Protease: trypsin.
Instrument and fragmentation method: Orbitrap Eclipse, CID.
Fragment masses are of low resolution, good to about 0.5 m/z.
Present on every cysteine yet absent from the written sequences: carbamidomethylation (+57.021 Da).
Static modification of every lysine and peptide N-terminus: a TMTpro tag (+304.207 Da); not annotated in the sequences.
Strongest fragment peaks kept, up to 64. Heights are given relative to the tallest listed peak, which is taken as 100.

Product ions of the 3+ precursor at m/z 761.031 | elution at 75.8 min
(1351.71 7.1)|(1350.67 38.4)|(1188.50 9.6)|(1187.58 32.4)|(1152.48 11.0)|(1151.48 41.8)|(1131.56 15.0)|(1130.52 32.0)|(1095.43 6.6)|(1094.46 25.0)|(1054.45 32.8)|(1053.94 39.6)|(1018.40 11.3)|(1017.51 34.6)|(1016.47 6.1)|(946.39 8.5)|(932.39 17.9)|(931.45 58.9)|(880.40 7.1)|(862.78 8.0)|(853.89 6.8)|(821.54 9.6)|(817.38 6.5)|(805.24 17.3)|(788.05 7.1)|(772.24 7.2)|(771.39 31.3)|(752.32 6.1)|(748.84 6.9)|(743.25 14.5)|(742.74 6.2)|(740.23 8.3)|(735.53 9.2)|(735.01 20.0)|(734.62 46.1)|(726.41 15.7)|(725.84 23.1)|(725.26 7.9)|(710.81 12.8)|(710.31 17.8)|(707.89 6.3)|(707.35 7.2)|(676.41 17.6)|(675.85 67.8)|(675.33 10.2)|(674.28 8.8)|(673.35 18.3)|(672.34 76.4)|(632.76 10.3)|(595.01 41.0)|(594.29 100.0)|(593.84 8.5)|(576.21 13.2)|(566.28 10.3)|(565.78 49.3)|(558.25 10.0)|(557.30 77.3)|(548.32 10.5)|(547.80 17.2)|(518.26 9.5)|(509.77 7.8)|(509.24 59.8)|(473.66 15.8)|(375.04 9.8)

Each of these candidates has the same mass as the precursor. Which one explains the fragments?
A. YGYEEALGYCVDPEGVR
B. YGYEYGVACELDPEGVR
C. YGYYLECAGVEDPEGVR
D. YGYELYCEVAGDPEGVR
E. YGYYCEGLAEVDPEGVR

It is A, YGYEEALGYCVDPEGVR. b and y ions that find a matching peak: 15 for A, 3 for B, 4 for C, 7 for D and 3 for E.

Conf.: very strong
Identified fragments: y5 at 557.30, y6 at 672.34, y7 at 771.39, y8 at 931.45, y9 at 1094.46, y9^2 at 547.80, y10 at 1151.48, y10^2 at 576.21, y11^2 at 632.76, b4 at 817.38, b5 at 946.39, b6 at 1017.51, b7 at 1130.52, b8 at 1187.58, b8^2 at 594.29, b9 at 1350.67, b9^2 at 675.85, b11^2 at 805.24, b12^2 at 862.78, b16^2 at 1053.94, b12-18^2 at 853.89, y5 iso1 at 558.25, y6 iso1 at 673.35, y7 iso1 at 772.24, y8 iso1 at 932.39, b6 iso1 at 1018.40, y9 iso1 at 1095.43, b7 iso1 at 1131.56, y10 iso1 at 1152.48, b8 iso1 at 1188.50, b9 iso1 at 1351.71